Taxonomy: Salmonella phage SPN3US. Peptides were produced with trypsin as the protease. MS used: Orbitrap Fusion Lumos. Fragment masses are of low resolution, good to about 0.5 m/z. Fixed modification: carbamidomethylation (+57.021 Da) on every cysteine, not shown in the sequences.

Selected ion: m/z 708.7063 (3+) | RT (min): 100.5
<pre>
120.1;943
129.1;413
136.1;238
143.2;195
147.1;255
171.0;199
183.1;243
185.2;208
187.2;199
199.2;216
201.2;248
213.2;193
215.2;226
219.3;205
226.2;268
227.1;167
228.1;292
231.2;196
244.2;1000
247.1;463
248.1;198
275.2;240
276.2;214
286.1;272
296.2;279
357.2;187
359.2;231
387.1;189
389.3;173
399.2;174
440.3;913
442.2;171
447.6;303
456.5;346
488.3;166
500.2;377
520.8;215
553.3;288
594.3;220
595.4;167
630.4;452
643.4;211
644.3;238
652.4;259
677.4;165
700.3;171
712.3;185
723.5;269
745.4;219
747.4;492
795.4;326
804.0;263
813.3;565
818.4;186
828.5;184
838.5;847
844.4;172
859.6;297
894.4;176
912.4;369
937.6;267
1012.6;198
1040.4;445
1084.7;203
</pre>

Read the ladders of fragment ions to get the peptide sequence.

For the precursor at m/z 708.7063 in charge state 3+, the neutral mass is 2123.097 Da.

With water plus a proton (19.018) as the starting point, the y ladder from the C-terminus reads:
y1 147.1: +128.1 = K/Q
y2 244.2: +97.1 = P
y4 440.3: +196.1 = a gap that could be P + V
y5 553.3: +113.0 = L/I
y6 652.4: +99.1 = V
y7 723.5: +71.1 = A
y8 838.5: +115.0 = D
y9 937.6: +99.1 = V
y10 1084.7: +147.1 = F
Step from the final y ion to the whole peptide (MH+): 1039.4 = residues not identified by this step

b series from the N-terminal end, starting value H+ (1.007):
b 387.1: +386.1 = residues not identified by this step
b 500.2: +113.1 = L/I
b 712.3: +212.1 = a gap that could be D + P, or L/I + V
b 813.3: +101.0 = T
b 912.4: +99.1 = V
b 1040.4: +128.0 = K/Q

The steps fix <gap 386.1>L<gap 212.1>TV(K/Q)FVDAVL<gap 196.1>P(K/Q), where a mass stands for residues that they leave open. Mass does not tell L from I, so L stands for either.

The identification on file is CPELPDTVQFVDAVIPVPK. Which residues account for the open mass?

C[Carbamidomethyl]PE weighs 386.126, for the gap of 386.1.
PD weighs 212.080, for the gap of 212.1.
PV weighs 196.121, for the gap of 196.1.
Calculated mass 2123.097 Da; observed 2123.097 Da.

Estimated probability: 98%
Ion assignments: 120.1 [Imm-F], 129.1 [y1-H2O], 147.1 [y1], 244.2 [y2], 359.2 [a3], 387.1 [b3], 440.3 [y4], 500.2 [b4], 520.8 [b9 2+], 553.3 [y5], 594.3 [b10 2+], 652.4 [y6], 712.3 [b6], 723.5 [y7], 795.4 [b7-H2O], 813.3 [b7], 838.5 [y8], 894.4 [b8-H2O], 912.4 [b8], 937.6 [y9], 1040.4 [b9], 1084.7 [y10]